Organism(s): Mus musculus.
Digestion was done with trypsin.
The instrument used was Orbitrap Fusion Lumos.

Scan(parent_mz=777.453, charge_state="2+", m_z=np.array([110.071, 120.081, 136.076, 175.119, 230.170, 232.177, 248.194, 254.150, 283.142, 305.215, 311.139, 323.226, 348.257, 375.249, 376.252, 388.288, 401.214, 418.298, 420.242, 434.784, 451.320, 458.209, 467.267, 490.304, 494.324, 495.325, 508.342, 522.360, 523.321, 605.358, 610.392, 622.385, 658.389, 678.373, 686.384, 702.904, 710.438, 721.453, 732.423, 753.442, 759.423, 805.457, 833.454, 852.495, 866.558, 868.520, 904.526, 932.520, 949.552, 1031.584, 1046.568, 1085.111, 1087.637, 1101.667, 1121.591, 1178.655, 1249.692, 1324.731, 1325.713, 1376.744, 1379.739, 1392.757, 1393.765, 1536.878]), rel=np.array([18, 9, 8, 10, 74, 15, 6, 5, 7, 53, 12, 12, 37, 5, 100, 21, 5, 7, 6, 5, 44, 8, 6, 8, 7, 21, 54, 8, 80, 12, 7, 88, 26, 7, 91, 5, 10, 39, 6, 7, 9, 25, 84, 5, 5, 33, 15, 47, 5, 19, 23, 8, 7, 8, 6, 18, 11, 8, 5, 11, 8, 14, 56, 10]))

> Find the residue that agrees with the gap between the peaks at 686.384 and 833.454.
Subtraction gives 147.070, which matches the residue mass of phenylalanine (F) (147.068).

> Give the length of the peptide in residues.
It contains 8 residues.

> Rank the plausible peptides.
(tmtpro)-AFYFVNGK(tmtpro) 99%

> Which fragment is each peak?
mz,ion
120.081,immonium F
136.076,immonium Y
283.142,int FY-CO
305.215,cleaved tag
311.139,int FY
348.257,a1
376.252,b1
451.320,y1
458.209,int FYF
495.325,a2
508.342,y2
523.321,b2
605.358,y3-NH3
622.385,y3
658.389,a3
686.384,b3
721.453,y4
805.457,a4
833.454,b4
868.520,y5
904.526,a5
932.520,b5
1031.584,y6
1046.568,b6
1178.655,y7

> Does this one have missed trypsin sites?
None.